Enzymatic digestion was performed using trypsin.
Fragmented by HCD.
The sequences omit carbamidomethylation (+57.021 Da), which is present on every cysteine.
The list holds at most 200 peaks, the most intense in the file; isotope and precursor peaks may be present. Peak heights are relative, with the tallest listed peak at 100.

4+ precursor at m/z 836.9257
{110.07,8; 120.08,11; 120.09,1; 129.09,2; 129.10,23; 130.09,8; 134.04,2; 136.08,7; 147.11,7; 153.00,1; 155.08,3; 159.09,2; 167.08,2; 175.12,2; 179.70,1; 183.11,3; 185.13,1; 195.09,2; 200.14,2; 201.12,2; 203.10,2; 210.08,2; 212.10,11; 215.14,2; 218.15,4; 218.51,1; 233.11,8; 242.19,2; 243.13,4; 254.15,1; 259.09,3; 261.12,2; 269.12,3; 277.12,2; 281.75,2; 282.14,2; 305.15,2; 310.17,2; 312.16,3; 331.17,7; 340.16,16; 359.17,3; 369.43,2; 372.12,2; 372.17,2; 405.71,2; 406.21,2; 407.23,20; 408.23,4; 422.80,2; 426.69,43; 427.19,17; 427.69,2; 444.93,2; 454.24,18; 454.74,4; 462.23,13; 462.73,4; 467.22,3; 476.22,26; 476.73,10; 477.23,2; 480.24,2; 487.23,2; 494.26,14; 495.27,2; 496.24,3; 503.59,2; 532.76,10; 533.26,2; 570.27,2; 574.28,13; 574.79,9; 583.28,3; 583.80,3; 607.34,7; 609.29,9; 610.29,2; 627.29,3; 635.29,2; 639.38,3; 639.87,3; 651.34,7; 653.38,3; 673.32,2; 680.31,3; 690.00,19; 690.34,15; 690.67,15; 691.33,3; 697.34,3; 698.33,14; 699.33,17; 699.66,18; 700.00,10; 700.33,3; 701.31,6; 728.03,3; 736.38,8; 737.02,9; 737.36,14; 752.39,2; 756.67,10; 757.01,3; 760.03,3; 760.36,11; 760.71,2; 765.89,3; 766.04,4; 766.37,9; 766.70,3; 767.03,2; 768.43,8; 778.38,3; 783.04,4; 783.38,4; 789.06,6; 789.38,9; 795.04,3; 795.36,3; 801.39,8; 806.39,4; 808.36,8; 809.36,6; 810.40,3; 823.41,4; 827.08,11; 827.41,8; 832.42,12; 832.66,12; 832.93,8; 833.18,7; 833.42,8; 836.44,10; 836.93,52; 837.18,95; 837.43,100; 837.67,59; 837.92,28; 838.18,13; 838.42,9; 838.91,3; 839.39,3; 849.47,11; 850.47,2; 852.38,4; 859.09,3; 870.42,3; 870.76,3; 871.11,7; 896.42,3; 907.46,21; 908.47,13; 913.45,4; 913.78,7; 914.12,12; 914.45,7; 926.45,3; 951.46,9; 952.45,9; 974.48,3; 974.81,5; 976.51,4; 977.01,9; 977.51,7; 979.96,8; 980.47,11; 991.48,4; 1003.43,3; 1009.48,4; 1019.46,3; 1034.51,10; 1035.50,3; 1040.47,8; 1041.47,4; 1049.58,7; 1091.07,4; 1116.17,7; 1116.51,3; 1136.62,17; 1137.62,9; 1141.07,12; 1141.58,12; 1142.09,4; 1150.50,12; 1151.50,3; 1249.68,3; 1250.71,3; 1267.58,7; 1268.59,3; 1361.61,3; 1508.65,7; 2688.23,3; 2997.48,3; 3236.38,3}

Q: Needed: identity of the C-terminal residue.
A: Lysine, symbol K.

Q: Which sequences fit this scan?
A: {"[-17.0265]-QFRGHQDVITLDHAYHGHLSSLIEISPYK": "99%"}

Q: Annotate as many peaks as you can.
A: 110.07 Imm-H; 120.08 Imm-F; 129.10 y1-H2O; 130.09 y1-NH3; 136.08 Imm-Y; 147.11 y1; 183.11 int(LS-H2O); 195.09 int(GH); 201.12 int(LS); 215.14 int(IT); 243.13 int(IE); 261.12 int(PY); 305.15 b5^2+; 310.17 y2; 407.23 y3; 408.23 y3 13C; 426.69 b7^2+; 427.19 b7^2+ 13C; 427.69 b7^2+ 13C2; 467.22 b8-H2O^2+; 476.22 b8^2+; 476.73 b8^2+ 13C; 477.23 b8^2+ 13C2; 494.26 y4; 495.27 y4 13C; 532.76 b9^2+; 533.26 b9^2+ 13C; 574.28 b10-H2O^2+; 574.79 b10-H2O^2+ 13C; 583.28 b10^2+; 607.34 y5; 609.29 b5; 610.29 b5 13C; 651.34 y17^3+; 697.34 b12^2+; 699.33 b18^3+; 699.66 b18^3+ 13C; 700.00 b18^3+ 13C2; 700.33 b18^3+ 13C3; 736.38 y6; 737.02 b19^3+; 737.36 b19^3+ 13C; 765.89 b13^2+; 766.04 b20^3+; 766.37 b20^3+ 13C; 766.70 b20^3+ 13C2; 767.03 b20^3+ 13C3; 795.04 b21^3+; 801.39 b14^2+; 832.42 parent-H2O^4+; 832.66 parent-NH3^4+; 849.47 y7; 850.47 y7 13C; 852.38 b7; 913.45 b24^3+; 913.78 b24^3+ 13C; 914.12 b24^3+ 13C2; 914.45 b24^3+ 13C3; 951.46 b8; 952.45 b8 13C; 976.51 y17^2+; 979.96 b17^2+; 980.47 b17^2+ 13C; 1049.58 y9; 1136.62 y10; 1137.62 y10 13C; 1141.07 y20^2+; 1249.68 y11

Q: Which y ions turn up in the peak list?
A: y1, y2, y3, y4, y5, y6, y7, y9, y10, y11, y17 and y20.